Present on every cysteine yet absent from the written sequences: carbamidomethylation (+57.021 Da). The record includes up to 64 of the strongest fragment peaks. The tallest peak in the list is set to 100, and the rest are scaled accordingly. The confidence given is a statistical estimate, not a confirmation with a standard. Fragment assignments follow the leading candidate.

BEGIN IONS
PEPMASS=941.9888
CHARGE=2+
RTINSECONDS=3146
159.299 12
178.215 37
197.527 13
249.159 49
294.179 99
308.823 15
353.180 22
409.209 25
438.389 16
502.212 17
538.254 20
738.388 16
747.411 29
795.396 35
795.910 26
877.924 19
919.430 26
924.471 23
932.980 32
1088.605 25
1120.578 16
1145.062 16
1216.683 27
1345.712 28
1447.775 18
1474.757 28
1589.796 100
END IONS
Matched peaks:
* 294.179 = y2 +FK
* 409.209 = y3 +D
* 538.254 = y4 +E
* 795.396 = y6 +KE
* 747.411 = b6
* 1088.605 = b9 +PLM
* 1216.683 = b10 +K
* 1345.712 = b11 +E
* 1474.757 = b12 +E
* 1589.796 = b13 +D
* 249.159 = a2
* 932.980 = parent-H2O²⁺
* 502.212 = internal-KEED
Call: YLQSVRPLMKEEDFK
Conf.: fairly high, 90%
Molecular formula: C85H135N21O25S | Theoretical neutral mass: 1881.9659 Da | Precursor error: -1.5 ppm | Bonds covered: 6 of 14 | Protein: Carnitine O-palmitoyltransferase 1, liver isoform (CPT1A, P50416) | Residues: 186-200 | Residues the ladder does not order: Y1-R6, P7-M9, F14-K15

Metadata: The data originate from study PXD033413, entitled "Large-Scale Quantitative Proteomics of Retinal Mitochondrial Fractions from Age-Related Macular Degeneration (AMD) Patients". Biological source: Homo sapiens. Conditions of this sample: material: retinal pigment epithelium, organelle-enriched fraction; clinical group: no AMD (Minnesota Grading System stage 1). Proteins were digested with trypsin. The measurements were made on Orbitrap Fusion Lumos.